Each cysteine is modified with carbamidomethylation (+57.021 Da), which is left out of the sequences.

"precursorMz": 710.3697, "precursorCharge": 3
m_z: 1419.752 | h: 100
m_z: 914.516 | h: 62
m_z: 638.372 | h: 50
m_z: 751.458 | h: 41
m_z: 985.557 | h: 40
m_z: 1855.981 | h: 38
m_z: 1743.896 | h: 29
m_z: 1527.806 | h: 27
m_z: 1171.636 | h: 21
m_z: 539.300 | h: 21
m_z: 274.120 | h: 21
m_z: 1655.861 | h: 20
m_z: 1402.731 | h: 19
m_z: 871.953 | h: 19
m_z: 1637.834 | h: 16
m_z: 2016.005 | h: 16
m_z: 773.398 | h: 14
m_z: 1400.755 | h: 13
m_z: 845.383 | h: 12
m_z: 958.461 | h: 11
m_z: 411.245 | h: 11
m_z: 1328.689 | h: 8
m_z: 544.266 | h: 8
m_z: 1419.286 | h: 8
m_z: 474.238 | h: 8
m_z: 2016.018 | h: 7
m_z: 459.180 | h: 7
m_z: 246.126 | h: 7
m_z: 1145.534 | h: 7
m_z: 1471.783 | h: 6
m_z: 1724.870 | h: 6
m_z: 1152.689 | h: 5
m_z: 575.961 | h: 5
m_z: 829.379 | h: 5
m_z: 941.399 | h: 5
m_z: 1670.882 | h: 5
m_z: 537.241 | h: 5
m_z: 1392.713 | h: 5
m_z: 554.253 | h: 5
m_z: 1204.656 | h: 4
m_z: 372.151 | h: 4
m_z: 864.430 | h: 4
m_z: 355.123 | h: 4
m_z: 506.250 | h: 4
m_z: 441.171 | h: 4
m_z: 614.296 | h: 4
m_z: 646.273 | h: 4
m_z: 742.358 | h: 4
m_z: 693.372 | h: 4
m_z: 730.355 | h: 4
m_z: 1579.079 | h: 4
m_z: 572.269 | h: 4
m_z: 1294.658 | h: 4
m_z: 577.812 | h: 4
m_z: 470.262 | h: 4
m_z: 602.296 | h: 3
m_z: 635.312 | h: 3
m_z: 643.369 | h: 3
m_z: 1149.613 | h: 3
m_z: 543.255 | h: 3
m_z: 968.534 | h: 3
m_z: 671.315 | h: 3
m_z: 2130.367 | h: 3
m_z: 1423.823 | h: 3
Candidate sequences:
1. LCLSQGADIWAYIVQHVR, 0.99
Modifications: only the fixed ones; Elemental formula: C96H149N27O26S; Calculated mass: 2128.0888 Da; Precursor mass error: -0.7 ppm; Protein: HAUS augmin-like complex subunit 5 (Haus5, Q9D786); Protein's organism: Mus musculus; Neutral mass: 2128.087 Da; Order not shown by the fragments: G6-A7, H16-R18
Peak annotations: y7 (914.52), y5 (638.37), y6 (751.46), y8 (985.56), y16 (1855.98), y13 (1527.81), y9 (1171.64), y4 (539.30), b2 (274.12), y14 (1655.86), y15 2+ (871.95), b8 (845.38), b9 (958.46), y3 (411.25), b4 (474.24), y17 (2016.02), a2 (246.13), y15-H2O (1724.87), QGAD internal (372.15), b7 (730.36), y9-NH3 2+ (577.81), b5 (602.30), y8-NH3 (968.53)

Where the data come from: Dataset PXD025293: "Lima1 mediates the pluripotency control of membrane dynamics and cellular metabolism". Sample source (organism): Mus musculus. Sample details: treatment: proximity-dependent biotinylation of Lima1 interactors; extract: anti-biotin antibody enrichment of biotinylated peptides. Peptides were generated by digestion with trypsin. The mass spectrometer was timsTOF Pro. Multiply charged fragments may be listed at their singly charged m/z, since the data were charge-deconvoluted.